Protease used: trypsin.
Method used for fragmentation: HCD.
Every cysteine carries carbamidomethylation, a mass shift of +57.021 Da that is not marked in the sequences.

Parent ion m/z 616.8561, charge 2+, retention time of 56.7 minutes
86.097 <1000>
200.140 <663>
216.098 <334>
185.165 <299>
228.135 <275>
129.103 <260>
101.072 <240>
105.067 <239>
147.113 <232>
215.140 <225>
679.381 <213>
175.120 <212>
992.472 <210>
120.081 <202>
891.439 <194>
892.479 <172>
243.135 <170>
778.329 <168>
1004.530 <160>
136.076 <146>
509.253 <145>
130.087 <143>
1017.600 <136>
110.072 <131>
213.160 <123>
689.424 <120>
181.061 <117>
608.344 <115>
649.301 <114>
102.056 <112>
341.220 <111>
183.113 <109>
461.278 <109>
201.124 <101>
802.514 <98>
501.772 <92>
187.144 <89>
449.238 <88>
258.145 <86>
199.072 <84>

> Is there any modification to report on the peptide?
No, nothing to report.

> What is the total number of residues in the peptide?
Residues: 11.

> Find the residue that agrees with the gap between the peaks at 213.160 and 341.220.
The gap is 128.060, which matches glutamine (Q), residue mass 128.059.

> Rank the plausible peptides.
VLQNVAFSVQK - 99%

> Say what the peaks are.
147.11 -> y1, 461.28 -> y4, 608.34 -> y5, 679.38 -> y6, 213.16 -> b2, 341.22 -> b3, 129.10 -> y1-H2O, 130.09 -> y1-NH3, 258.15 -> y2-NH3, 501.77 -> y9-H2O++, 185.17 -> a2, 86.10 -> imm L/I, 101.07 -> imm Q, 120.08 -> imm F

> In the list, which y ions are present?
y1, y4, y5 and y6.

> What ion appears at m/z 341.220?
m/z 341.220 = b3; the first 3 residues (VLQ), charge 1+.